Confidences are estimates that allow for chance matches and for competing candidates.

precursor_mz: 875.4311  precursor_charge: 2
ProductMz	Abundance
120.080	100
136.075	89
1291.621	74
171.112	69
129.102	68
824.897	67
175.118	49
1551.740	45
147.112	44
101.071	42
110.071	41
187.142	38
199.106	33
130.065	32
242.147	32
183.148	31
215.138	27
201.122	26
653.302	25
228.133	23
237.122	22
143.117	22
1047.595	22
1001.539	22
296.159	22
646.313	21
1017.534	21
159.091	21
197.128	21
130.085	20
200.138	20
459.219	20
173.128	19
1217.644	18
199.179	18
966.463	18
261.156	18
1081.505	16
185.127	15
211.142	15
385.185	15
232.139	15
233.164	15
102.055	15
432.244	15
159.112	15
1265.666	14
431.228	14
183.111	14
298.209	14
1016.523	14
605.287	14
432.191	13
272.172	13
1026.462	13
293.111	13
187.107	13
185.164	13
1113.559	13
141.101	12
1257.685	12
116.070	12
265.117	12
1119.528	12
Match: TPPYPLDALEPYMSR
Reliability: 99%
Modifications: none | Molecular formula: C80H120N18O24S | Theoretical neutral mass: 1748.8444 Da | Error: +1.9 ppm | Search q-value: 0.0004
Fragment ions: 102.055 = imm. E | 136.075 = imm. Y | 171.112 = a2 | 175.118 = y1 | 199.106 = b2 | 296.159 = b3 | 431.228 = a4 | 459.219 = b4 | 646.313 = y11 2+ | 653.302 = y5 | 824.897 = y14 2+ | 966.463 = y8 | 1291.621 = y11 | 1551.740 = y13

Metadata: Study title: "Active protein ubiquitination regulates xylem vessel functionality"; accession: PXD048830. The analysed material came from Arabidopsis thaliana. Conditions of this sample: material: seedling; treatment: dexamethasone (DEX); dose: 10 uM; time: 6 h; medium: Murashige and Skoog medium; extract: ubiquitin remnant (K-ε-GG) peptide immunoprecipitation. Peptides were produced with trypsin as the protease. Fragmentation: HCD; instrument: Q Exactive Plus.